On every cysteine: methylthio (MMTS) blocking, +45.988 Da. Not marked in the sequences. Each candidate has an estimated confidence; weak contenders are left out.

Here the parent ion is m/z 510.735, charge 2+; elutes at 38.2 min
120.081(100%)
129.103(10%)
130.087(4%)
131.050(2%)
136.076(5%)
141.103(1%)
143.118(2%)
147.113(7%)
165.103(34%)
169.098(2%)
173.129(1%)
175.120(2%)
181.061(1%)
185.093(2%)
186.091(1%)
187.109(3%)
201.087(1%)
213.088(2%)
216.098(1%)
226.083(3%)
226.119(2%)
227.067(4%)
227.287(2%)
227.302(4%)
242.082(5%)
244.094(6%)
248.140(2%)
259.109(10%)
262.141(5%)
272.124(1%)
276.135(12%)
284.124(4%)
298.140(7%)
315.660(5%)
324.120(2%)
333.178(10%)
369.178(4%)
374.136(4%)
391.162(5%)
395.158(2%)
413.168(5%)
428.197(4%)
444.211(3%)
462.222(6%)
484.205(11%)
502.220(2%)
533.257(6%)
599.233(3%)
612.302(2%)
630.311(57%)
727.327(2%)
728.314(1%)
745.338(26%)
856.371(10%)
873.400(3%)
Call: FQDPAEADK [0.99]
PTMs: none | Chemical formula: C44H65N11O17 | Monoisotopic mass: 1019.4560 Da | Cleavages seen: 8 of 8 | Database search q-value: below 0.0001 | Residues the ladder does not order: none
Fragment annotation:
120.08 F immonium
129.10 y1-18
130.09 y1-17
141.10 int PA-28
147.11 y1
169.10 int PA
185.09 int DP-28
201.09 int AE
213.09 int DP
216.10 int QD-28
244.09 int QD
248.14 a2
259.11 b2-17
262.14 y2
272.12 int AEA
276.14 b2
284.12 int DPA
298.14 int PAE
315.66 y6^2
333.18 y3
369.18 int PAEA
374.14 b3-17
391.16 b3
413.17 int DPAE
428.20 y8-18^2
444.21 y4-18
462.22 y4
484.21 int PAEAD
502.22 prec-17^2
533.26 y5
612.30 y6-18
630.31 y6
727.33 y7-18
728.31 y7-17
745.34 y7
856.37 y8-17
873.40 y8

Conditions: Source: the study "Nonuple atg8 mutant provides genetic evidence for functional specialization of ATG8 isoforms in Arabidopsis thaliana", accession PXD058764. The sample comes from Arabidopsis thaliana. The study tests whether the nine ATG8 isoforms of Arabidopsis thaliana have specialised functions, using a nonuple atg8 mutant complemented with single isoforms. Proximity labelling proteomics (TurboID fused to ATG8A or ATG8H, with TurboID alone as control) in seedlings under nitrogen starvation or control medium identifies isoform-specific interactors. Sample conditions: strain: Col-0; material: seedlings, 7-day-old; extract: streptavidin pull-down of biotinylated proteins, on-bead trypsin digest. The proteins were cleaved with trypsin. Acquisition details: instrument Orbitrap Exploris 480, fragmentation HCD.